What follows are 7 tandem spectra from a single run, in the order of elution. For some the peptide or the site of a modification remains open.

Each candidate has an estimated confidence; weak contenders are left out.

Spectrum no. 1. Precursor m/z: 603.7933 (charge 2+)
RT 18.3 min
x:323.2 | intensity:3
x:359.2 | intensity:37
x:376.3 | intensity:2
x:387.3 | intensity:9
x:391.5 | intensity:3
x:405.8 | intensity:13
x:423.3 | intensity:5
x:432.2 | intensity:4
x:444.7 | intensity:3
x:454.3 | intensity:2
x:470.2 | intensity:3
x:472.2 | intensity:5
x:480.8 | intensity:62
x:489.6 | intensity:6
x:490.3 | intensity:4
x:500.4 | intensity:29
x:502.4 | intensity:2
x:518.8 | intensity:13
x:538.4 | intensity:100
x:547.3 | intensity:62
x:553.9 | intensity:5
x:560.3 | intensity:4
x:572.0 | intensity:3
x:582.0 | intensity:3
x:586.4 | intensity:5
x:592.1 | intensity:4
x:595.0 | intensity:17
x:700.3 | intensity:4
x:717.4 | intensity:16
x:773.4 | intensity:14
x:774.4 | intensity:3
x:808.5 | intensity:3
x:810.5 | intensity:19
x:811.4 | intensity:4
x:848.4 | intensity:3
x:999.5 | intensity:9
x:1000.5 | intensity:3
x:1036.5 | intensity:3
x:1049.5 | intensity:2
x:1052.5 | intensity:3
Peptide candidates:
#1 [TMT6plex]-ERSDQDDL (confidence 0.65)
#2 other (confidence 0.35)
What each peak is: 490.3 [y4], 848.4 [y7], 359.2 [b1], 717.4 [b4], 480.8 [b6²⁺], 538.4 [b7²⁺], 472.2 [y4-H2O], 700.3 [b4-NH3], 595.0 [precursor-H2O²⁺]

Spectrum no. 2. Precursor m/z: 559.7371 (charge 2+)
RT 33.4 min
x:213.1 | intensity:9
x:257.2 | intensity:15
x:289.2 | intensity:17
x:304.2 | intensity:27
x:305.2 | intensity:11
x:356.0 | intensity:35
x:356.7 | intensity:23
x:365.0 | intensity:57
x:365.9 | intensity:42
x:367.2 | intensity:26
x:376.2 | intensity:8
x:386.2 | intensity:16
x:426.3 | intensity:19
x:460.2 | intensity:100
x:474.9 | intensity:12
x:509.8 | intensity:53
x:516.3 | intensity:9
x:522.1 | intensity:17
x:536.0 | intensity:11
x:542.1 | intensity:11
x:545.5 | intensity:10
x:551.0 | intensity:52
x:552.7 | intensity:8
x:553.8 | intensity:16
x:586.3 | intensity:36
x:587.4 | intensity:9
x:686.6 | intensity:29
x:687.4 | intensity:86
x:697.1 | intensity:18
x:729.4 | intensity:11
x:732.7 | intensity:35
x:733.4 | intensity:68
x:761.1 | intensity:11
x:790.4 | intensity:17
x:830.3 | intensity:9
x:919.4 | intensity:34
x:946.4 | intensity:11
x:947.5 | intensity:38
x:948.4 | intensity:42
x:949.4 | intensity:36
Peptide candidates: none found

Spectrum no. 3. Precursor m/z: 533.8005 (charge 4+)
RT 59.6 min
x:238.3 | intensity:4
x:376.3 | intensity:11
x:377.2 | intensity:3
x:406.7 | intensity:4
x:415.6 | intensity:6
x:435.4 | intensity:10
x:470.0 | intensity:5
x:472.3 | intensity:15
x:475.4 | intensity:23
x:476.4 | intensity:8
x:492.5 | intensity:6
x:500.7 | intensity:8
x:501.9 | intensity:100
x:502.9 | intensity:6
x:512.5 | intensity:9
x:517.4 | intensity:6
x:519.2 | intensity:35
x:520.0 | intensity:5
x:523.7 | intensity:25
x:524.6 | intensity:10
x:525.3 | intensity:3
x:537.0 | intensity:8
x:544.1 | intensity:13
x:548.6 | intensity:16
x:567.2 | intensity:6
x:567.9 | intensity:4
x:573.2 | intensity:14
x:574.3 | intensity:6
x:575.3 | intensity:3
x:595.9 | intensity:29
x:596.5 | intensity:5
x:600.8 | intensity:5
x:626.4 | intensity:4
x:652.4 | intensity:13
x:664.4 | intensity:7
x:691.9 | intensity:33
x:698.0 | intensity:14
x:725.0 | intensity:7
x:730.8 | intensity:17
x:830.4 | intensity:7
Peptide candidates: no confident match

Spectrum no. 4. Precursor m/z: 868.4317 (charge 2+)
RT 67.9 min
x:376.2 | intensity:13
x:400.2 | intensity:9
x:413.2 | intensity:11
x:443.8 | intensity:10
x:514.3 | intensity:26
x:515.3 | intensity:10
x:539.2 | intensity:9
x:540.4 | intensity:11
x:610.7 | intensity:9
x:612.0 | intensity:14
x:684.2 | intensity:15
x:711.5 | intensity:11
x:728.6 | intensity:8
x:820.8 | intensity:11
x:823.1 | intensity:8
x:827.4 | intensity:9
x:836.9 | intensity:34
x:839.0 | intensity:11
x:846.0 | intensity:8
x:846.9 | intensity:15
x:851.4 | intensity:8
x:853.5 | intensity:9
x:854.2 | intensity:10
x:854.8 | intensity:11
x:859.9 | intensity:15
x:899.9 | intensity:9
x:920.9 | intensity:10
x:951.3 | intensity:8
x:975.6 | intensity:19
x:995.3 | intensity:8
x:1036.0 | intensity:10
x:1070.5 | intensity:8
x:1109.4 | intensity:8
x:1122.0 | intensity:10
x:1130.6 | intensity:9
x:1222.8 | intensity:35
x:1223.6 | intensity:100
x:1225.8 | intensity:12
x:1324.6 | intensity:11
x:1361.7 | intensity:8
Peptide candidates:
#1 [Acetyl]-AGELTPEEEAQYK[TMT6plex] (confidence 0.45)
#2 other (confidence 0.55)
What each peak is: 376.2 [y1], 539.2 [y2], 1222.8 [y8], 612.0 [y8²⁺], 413.2 [b4], 514.3 [b5], 851.4 [b8-H2O], 515.3 [b5 isotope]

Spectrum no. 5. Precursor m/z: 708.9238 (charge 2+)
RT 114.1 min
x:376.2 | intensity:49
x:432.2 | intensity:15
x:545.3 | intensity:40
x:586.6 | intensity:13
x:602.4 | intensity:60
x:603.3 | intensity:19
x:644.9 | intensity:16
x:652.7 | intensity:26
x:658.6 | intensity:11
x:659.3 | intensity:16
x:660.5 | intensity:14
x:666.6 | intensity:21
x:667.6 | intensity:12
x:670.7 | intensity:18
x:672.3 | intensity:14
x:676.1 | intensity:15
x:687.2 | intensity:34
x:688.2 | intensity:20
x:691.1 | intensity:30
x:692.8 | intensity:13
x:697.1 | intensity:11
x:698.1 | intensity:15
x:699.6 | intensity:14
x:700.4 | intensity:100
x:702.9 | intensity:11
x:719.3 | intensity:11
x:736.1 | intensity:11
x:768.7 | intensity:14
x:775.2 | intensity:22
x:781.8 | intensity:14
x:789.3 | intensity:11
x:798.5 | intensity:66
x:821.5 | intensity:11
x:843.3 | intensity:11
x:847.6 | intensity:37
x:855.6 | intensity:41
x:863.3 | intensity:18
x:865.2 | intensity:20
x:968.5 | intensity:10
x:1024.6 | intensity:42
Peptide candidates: unassigned

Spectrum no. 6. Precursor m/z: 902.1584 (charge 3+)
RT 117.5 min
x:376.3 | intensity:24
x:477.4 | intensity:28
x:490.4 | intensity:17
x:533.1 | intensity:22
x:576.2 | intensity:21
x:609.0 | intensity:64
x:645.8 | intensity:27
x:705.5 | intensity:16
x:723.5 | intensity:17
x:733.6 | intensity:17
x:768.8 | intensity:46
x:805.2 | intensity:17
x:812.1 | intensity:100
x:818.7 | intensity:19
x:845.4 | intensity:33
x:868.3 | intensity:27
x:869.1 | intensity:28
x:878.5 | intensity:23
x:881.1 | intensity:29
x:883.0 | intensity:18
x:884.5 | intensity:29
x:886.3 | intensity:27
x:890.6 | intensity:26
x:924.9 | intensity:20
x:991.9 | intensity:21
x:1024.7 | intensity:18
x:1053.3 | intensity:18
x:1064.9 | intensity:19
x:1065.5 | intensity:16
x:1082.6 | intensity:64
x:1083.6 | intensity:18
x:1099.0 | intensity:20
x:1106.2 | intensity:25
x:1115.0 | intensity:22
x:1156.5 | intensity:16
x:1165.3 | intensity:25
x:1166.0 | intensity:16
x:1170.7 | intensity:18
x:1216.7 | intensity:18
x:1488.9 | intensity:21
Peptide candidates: not identified

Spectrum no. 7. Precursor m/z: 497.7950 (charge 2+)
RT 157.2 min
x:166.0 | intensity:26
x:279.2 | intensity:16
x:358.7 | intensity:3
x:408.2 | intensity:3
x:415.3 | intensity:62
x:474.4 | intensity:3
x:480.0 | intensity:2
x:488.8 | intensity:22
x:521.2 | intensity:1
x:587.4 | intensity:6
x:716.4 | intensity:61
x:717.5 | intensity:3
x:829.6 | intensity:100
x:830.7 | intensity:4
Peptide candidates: no confident match

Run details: Organism of origin: Homo sapiens. The peptides come from proteins digested with trypsin. Recorded with CID fragmentation (instrument: Orbitrap Fusion Lumos). Expect fragment mass errors of up to 0.5 m/z.